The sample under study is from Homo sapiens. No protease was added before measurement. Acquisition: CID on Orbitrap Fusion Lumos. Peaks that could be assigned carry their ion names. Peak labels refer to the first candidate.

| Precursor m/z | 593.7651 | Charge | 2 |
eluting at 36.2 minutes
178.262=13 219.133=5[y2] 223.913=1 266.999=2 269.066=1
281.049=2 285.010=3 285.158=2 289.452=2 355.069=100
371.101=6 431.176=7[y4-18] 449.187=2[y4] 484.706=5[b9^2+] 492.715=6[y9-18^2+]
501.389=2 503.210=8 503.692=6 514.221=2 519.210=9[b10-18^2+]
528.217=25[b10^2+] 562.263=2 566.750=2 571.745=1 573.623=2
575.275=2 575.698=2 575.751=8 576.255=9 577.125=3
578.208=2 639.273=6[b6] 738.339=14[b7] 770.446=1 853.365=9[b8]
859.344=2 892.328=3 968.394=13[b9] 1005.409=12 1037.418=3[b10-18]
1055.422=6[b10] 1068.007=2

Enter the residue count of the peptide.
Residues: 11.

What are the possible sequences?
SPHSTEVDDSL
Conf.: 0.99

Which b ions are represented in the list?
b6, b7, b8, b9 and b10.